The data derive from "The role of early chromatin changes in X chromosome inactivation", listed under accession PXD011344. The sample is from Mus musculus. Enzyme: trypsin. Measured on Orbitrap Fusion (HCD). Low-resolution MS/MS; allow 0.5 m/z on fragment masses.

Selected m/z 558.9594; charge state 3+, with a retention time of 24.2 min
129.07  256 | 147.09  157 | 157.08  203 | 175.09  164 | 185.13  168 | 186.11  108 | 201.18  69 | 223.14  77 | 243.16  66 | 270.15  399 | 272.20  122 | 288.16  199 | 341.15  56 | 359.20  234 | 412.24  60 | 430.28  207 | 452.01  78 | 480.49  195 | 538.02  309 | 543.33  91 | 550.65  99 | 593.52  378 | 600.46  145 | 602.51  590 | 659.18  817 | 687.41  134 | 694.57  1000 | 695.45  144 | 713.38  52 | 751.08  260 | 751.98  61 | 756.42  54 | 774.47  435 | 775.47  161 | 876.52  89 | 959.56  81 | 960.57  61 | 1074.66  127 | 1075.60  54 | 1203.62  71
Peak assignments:
- y2 +PR, 272.20
- y4 +GT, 430.28
- y5 +L, 543.33
- y6 +G, 600.46
- y7 +S, 687.41
- y8 +S, 774.47
- y9^2+ +K, 452.01
- y10 +G, 959.56
- y10^2+, 480.49
- y11 +D, 1074.66
- y11^2+, 538.02
- y12 +E, 1203.62
- y12^2+, 602.51
- y13^2+ +I, 659.18
- y14^2+ +A, 694.57
- b3 +SSL, 288.16
- b4 +A, 359.20
- b11, 1075.60
- y4-H2O, 412.24
- y8-H2O, 756.42
- y12-H2O^2+, 593.52
- b3-H2O, 270.15
- b4-H2O, 341.15
- a2, 147.09
- b2-H2O or y1-H2O, 157.08
- b2 or y1, 175.09
- y15^2+ or b16^2+, 751.08
- y8 iso1, 775.47
- y10 iso1, 960.57
Possible identities:
#1 SSLAIEDGKSSGLGTPR (prob. 99%)
Calculated mass: 1673.8584 Da | Precursor error: -1.2 ppm | Explained intensity: 85% | Bonds covered: 12 of 16 | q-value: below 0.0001 | From protein: Pleckstrin homology domain-containing family G member 3 (Plekhg3, Q4VAC9) | Location: 736-752 | Residues whose order the peaks leave open: S1-L3, G14-T15, P16-R17